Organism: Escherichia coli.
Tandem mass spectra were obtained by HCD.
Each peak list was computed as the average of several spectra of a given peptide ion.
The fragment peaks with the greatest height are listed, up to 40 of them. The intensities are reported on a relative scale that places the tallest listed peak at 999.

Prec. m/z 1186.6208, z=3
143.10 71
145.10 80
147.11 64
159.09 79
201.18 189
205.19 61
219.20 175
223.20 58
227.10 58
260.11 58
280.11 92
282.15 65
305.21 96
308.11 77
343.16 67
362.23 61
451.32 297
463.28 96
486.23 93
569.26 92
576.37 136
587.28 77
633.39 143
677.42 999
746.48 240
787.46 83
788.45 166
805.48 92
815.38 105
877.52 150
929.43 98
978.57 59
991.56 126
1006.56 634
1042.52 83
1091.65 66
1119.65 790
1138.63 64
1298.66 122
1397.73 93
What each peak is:
mz,ion
159.09,immonium W
227.10,internal-PE
260.11,internal-VC(+57.02)
280.11,internal-C(+57.02)F-CO
305.21,tag ion
308.11,internal-C(+57.02)F
343.16,internal-LDN
362.23,b1
451.32,y1
463.28,b2
486.23,internal-PTTGE
576.37,b3
587.28,internal-PTTGET
633.39,b4
677.42,y3
746.48,b5
787.46,y4-H2O
788.45,y4-NH3
805.48,y4
877.52,b6
978.57,a7
991.56,y5
1006.56,b7
1091.65,a8
1119.65,b8
1138.63,y6
1298.66,y7
1397.73,y8
First choice: (+304.21)-GTIGLMEIPTTGETLDNIVC(+57.02)FWQPEK(+304.21)
Probability correct: 99%
Modified residues: an iTRAQ 8-plex tag on the N-terminus, carbamidomethylation on C20 and an iTRAQ 8-plex tag on K26 | Molecular formula: C145[13C]14H253N37[15N]2O48S2 | Share of listed intensity explained: 82% | From protein: Glucans biosynthesis protein D (mdoD, P40120) | Residues: 373-398 | Organism: Escherichia coli | Order not fixed by the main ion series: P9-I18, P24-E25